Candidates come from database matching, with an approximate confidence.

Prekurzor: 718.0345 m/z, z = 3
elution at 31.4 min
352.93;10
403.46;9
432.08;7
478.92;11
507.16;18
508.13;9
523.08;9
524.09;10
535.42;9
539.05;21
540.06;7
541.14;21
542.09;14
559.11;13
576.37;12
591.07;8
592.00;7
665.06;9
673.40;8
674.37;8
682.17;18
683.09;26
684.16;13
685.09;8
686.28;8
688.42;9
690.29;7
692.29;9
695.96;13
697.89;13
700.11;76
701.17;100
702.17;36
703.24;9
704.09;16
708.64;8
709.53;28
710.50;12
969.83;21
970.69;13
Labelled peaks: 352.93 is y6^2, 403.46 is y7^2, 478.92 is y8^2, 535.42 is y9^2, 576.37 is y5, 674.37 is b11^2, 969.83 is y16^2
First choice: TIEELQQKILC(triox)TKSENAR (prob. 0.40); or something else (prob. 0.60)

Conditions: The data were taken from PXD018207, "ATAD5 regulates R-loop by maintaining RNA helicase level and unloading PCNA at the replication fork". Source species: Homo sapiens. The study asks how ATAD5, a PCNA unloader, limits R-loops at transcription-replication conflicts. Strep-tagged ATAD5 was pulled down from nuclear extracts of transfected HEK293T cells and compared with mock pull-downs to identify interacting proteins such as RNA helicases. Proteins were subjected to digestion with trypsin. Spectra were acquired by CID fragmentation; the instrument was Orbitrap Fusion Lumos. Fragments were measured at unit resolution, so match them within 0.5 m/z.